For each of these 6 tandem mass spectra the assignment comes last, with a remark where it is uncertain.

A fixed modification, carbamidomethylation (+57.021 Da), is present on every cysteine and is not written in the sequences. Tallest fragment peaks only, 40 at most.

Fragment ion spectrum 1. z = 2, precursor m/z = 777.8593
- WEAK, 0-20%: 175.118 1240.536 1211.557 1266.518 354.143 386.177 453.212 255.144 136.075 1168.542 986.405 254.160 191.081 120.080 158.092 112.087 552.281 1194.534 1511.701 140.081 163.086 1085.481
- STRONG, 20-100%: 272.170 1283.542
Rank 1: [Carbamyl]-FYVVACDNRDPR
P(correct): 85%
Precursor error: -0.3 ppm
Explained intensity: 88%
Protein match: Eosinophil cationic protein (RNASE3, P12724)
Order not shown by the fragments: A5-D10
Identified fragments: 112.087 [imm R-NH3] | 120.080 [imm F] | 136.075 [imm Y] | 158.092 [y1-NH3] | 163.086 [a1] | 175.118 [y1] | 191.081 [b1] | 254.160 [y2-H2O] | 255.144 [y2-NH3] | 272.170 [y2] | 354.143 [b2] | 386.177 [internal DNR] | 453.212 [b3] | 552.281 [b4] | 986.405 [y8-NH3] | 1085.481 [y9-NH3] | 1266.518 [b10-NH3] | 1283.542 [b10]

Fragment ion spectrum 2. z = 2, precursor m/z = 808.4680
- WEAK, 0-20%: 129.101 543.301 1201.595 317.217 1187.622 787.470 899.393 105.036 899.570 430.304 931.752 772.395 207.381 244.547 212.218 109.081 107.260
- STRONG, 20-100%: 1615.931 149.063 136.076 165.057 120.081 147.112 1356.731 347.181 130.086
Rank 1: [Carbamyl]-FRPVPLGQTFLGIK
P(correct): 35%
Identified fragments: 120.081 [imm F] | 129.101 [y1-H2O] | 130.086 [y1-NH3] | 147.112 [y1] | 317.217 [y3] | 347.181 [b2] | 430.304 [y4] | 543.301 [b4] | 1356.731 [b12] | 1615.931 [precursor]

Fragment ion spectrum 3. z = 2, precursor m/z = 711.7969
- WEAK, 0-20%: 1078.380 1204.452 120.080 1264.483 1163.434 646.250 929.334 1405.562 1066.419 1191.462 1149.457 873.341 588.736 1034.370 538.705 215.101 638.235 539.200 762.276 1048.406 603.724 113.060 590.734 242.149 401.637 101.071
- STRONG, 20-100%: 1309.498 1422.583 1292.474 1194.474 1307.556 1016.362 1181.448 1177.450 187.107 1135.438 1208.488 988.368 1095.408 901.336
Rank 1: DVNFEFPEFQL with a calcium ion in place of two protons (+37.947 Da); the site is not settled
P(correct): 40%
Identified fragments: 101.071 [imm Q] | 120.080 [imm F] | 187.107 [a2] | 215.101 [b2] | 242.149 [y2-H2O] | 988.368 [a8] | 1016.362 [b8] | 1135.438 [a9] | 1163.434 [b9] | 1191.462 [y9-NH3] | 1208.488 [y9] | 1307.556 [y10] | 1422.583 [precursor]

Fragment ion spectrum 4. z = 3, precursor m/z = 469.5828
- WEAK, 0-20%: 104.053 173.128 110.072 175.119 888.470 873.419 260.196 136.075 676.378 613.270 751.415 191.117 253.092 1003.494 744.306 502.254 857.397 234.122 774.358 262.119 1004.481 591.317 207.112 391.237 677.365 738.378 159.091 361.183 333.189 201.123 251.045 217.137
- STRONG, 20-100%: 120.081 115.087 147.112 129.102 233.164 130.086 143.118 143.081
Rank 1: AAFIDHFNVMIK as its M+1 isotope
P(correct): 99%
Explained intensity: 66%
Protein match: Sterile alpha motif domain-containing protein 9-like (SAMD9L, Q8IVG5)
Order not shown by the fragments: F3-I4, F7-V9
Identified fragments: 104.053 [imm M] | 110.072 [imm H] | 115.087 [a2] | 120.081 [imm F] | 129.102 [y1-H2O] | 130.086 [y1-NH3] | 143.081 [b2] | 147.112 [y1] | 234.122 [internal FN-CO] | 253.092 [internal DH] | 260.196 [y2] | 262.119 [internal FN] | 361.183 [internal FNV] | 391.237 [y3] | 502.254 [y8^2] | 751.415 [y6] | 888.470 [y7] | 1003.494 [y8]

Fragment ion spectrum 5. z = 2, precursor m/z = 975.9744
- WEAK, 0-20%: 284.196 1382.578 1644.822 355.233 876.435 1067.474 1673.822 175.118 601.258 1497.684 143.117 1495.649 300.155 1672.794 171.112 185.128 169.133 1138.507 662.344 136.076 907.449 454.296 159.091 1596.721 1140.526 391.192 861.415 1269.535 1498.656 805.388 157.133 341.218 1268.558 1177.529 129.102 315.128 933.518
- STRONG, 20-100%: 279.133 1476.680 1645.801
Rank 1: ALDYWARPGPFSDPVPY
P(correct): 70%
Identified fragments: 136.076 [imm Y] | 157.133 [a2] | 159.091 [imm W] | 185.128 [b2] | 279.133 [y2] | 300.155 [b3] | 601.258 [internal PGPFSD] | 876.435 [b7] | 1476.680 [b13] | 1644.822 [a15] | 1672.794 [b15]

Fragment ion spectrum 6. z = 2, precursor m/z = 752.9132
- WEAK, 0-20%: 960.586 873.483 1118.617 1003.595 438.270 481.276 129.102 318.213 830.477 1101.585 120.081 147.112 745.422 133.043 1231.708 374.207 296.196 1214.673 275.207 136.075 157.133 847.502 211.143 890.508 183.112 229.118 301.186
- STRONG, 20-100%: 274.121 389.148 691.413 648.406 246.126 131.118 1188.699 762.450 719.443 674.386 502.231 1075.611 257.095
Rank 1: ICLDLQAPLYK[Carbamyl]K
P(correct): 90%
Precursor error: -0.1 ppm
Explained intensity: 64%
Protein match: Platelet factor 4 (PF4, P02776)
Order not shown by the fragments: I1-C2, P8-L9
Identified fragments: 129.102 [y1-H2O] | 133.043 [imm C(cam)] | 136.075 [imm Y] | 147.112 [y1] | 211.143 [internal PL] | 229.118 [internal LD] | 246.126 [a2] | 274.121 [b2] | 301.186 [y2-NH3] | 318.213 [y2] | 374.207 [internal PLY] | 389.148 [internal CLD] | 481.276 [y3] | 502.231 [b4] | 674.386 [y5-NH3] | 691.413 [y5] | 745.422 [y6-NH3] | 762.450 [y6] | 873.483 [y7-NH3] | 890.508 [y7] | 1003.595 [y8] | 1101.585 [y9-NH3] | 1118.617 [y9] | 1214.673 [y10-NH3] | 1231.708 [y10]

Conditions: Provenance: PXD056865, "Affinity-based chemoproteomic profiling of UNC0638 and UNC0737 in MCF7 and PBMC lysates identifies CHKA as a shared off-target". In terms of species, the sample is from Homo sapiens. Affinity-based chemoproteomics was used to find protein targets of the G9a/GLP inhibitor UNC0638 and its inactive control UNC0737. A biotinylated UNC0638 analogue on streptavidin beads enriched binders from MCF7 or PBMC lysates pre-incubated with DMSO, UNC0638 or UNC0737 as competitors. Digestion was done with trypsin. The instrument used was Q Exactive. Multiply charged fragments may be listed at their singly charged m/z, since the data were charge-deconvoluted.